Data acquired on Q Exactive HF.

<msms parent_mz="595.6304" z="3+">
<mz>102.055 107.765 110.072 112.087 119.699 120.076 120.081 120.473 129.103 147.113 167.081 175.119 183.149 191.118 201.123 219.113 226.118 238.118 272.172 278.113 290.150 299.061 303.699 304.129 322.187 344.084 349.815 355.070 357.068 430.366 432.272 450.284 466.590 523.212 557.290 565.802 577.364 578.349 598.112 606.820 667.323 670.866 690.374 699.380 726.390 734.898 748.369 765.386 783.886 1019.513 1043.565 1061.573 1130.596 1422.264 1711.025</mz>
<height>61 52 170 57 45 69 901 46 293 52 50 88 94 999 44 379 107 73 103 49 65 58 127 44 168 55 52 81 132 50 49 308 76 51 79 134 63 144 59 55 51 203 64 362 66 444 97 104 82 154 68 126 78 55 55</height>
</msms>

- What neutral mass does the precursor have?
  1783.869 Da, obtained as 3 × (m/z − 1.00728).

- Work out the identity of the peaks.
  191.118 is a2+, 120.081 is imm F, 734.898 is y14-H3PO4++, 219.113 is b2+, 699.380 is y13-H3PO4++, 450.284 is y3+, 129.103 is y1-H2O+, 670.866 is y12-H3PO4++, 565.802 is y10-H3PO4++, 1061.573 is y9+, 226.118 is int(AGP), 765.386 is y6+, 748.369 is y13++, 783.886 is y14++, 1130.596 is y10-H3PO4+, 1043.565 is y9-H2O+, 290.150 is b3+, 102.055 is imm E, 112.087 is imm R-NH3, 147.113 is y1+, 432.272 is y3-H2O+

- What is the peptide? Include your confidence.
  1. AFAGPLS[Phospho]PAKAEDFRK, probability 99%

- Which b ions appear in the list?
  b2 and b3.

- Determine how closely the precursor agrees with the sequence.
  Error +2.0 ppm vs. calculated m/z 595.6292.